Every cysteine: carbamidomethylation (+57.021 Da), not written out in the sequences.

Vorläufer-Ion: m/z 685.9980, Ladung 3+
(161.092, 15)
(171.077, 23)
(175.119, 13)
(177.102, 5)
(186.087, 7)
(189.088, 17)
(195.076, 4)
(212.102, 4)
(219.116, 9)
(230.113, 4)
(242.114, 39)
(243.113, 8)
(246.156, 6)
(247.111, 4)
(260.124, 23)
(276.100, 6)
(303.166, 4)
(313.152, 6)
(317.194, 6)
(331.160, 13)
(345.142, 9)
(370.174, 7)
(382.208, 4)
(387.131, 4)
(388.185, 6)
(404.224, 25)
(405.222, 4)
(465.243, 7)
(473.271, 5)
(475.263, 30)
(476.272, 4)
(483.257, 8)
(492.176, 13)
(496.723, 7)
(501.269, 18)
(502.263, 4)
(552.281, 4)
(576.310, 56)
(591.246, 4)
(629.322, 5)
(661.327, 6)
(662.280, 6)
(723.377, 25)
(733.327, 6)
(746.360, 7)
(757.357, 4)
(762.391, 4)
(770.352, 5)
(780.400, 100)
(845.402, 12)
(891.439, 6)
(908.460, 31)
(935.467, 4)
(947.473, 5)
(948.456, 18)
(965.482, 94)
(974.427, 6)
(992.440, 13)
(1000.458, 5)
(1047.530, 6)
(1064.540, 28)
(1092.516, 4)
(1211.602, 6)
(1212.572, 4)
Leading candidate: TSAAGLSEQM(ox)VGQGFTASAAR (prob. 99%)
PTMs: oxidation on M10
Calculated mass: 2054.9691 Da
Mass error: +1.5 ppm
Matched intensity: 87%
Cleavages seen: 17 of 20
From protein: CAHS8 (RvY_03957-1, A0A1D1UQN2)
Taxon: Ramazzottius varieornatus
Precursor neutral mass: 2054.972 Da
Explained peaks: 161.092 [a2]; 171.077 [b2-H2O]; 175.119 [y1]; 186.087 [internal GQ]; 189.088 [b2]; 212.102 [internal SAA-H2O]; 219.116 [internal M(ox)V-CO]; 230.113 [internal SAA]; 242.114 [b3-H2O]; 246.156 [y2]; 247.111 [internal M(ox)V]; 260.124 [b3]; 276.100 [internal QM(ox)]; 303.166 [a4]; 313.152 [b4-H2O]; 317.194 [y3]; 331.160 [b4]; 345.142 [internal SEQ]; 370.174 [b5-H2O]; 388.185 [b5]; 404.224 [y4]; 473.271 [a6]; 475.263 [y5]; 483.257 [b6-H2O]; 492.176 [internal SEQM(ox)]; 501.269 [b6]; 576.310 [y6]; 661.327 [y13-H2O++]; 723.377 [y7]; 762.391 [y8-H2O]; 780.400 [y8]; 845.402 [b9]; 891.439 [y9-NH3]; 908.460 [y9]; 947.473 [y10-H2O]; 948.456 [y10-NH3]; 965.482 [y10]; 974.427 [b10-H2O]; 992.440 [b10]; 1047.530 [y11-NH3]; 1064.540 [y11]

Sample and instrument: Species listed for the study: Ramazzottius varieornatus and Hypsibius exemplaris. Conditions of this sample: material: storage cells; treatment: starved 48 h. Enzyme used for proteolysis: trypsin. Spectra from Orbitrap Exploris 480, fragmentation method HCD.